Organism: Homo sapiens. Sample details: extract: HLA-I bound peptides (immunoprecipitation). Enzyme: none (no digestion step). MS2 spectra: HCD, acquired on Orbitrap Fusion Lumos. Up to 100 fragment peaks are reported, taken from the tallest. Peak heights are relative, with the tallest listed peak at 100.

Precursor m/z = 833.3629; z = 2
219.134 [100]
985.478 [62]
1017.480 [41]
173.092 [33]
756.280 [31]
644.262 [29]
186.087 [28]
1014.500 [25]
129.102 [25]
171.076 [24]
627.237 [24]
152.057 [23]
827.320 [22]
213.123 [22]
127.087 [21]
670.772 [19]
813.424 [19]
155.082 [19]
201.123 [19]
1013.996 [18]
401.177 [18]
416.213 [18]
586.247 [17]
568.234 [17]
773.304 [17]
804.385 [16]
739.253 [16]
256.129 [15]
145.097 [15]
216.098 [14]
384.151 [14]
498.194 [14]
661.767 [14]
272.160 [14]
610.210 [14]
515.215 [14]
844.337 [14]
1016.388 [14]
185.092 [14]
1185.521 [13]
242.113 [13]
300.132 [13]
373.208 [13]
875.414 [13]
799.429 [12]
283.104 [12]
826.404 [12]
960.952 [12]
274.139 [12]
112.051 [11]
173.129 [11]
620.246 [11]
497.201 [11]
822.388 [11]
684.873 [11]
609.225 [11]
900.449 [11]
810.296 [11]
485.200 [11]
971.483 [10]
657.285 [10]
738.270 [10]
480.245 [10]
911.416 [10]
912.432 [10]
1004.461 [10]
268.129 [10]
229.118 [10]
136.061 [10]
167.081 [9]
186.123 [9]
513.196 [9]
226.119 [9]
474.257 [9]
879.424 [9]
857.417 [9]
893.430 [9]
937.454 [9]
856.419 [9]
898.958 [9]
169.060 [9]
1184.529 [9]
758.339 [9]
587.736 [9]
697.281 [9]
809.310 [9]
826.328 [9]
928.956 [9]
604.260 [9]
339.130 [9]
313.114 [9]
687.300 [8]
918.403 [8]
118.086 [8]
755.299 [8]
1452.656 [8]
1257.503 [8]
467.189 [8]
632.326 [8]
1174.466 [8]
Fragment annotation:
ion	m/z
y1 +V	118.086
y2 +T	219.134
y9	822.388
y10 +A	893.430
b2 +AN	186.087
b3 +N	300.132
b4 +T	401.177
b5 +N	515.215
b6 +E	644.262
b7 +E	773.304
b8 +A	844.337
b10 +GD	1016.388
b12 +GT	1174.466
y2-H2O	201.123
y3-H2O	272.160
y4-H2O	373.208
y5-H2O	474.257
y7-H2O	632.326
y10-H2O	875.414
y11-H2O	1004.461
b2-NH3	169.060
b3-NH3	283.104
b4-NH3	384.151
b5-H2O	497.201
b5-NH3	498.194
b6-NH3	627.237
b7-H2O	755.299
b7-NH3	756.280
b8-H2O	826.328
b8-NH3	827.320
b13-H2O	1257.503
int(TTA-H2O)	256.129
int(TTA)	274.139
Best candidate: ANNTNEEAGDGTTTATV [99%]
Modifications: none
Calculated monoisotopic mass: 1664.7126 Da
Mass error: -0.8 ppm
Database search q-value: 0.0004